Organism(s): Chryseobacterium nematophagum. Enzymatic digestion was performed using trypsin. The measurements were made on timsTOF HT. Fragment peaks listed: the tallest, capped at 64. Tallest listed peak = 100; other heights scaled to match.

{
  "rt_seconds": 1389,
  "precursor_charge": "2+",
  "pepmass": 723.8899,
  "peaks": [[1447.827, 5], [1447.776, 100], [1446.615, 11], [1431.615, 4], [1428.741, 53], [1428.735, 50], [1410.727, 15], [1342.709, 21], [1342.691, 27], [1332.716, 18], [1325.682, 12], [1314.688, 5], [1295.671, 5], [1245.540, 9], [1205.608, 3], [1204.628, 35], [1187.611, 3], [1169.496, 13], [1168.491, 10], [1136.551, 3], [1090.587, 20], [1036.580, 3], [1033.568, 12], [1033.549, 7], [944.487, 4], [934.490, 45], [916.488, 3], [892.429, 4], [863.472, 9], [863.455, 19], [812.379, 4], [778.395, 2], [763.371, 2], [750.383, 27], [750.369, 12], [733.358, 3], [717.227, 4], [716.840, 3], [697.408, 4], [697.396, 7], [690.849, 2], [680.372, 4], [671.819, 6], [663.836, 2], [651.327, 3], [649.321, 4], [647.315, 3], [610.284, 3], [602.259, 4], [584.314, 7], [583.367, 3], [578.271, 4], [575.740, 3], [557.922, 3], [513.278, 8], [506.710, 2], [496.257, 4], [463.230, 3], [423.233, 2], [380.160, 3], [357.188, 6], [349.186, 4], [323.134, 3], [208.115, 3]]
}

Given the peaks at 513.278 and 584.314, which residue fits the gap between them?
The step is 71.036; alanine (A) has residue mass 71.037 and matches it.

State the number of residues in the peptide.
14 residues in total.

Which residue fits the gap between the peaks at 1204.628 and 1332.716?
The observed gap, 128.088, agrees with the residue mass of lysine (K), 128.095.

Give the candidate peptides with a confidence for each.
NKNGVAISNLSSSR (prob. 0.99)

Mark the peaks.
349.19 y3, 357.19 b3, 423.23 y8-H2O^2, 496.26 b5-NH3, 513.28 b5, 584.31 b6, 680.37 b7-NH3, 697.40 b7, 733.36 y7-NH3, 750.37 y7, 863.46 y8, 916.49 y9-H2O, 934.49 y9, 1033.57 y10, 1090.59 y11, 1187.61 y12-NH3, 1204.63 y12, 1332.72 y13

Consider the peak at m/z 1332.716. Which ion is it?
The m/z 1332.716 peak is y13, meaning the last 13 residues (KNGVAISNLSSSR), charge 1+.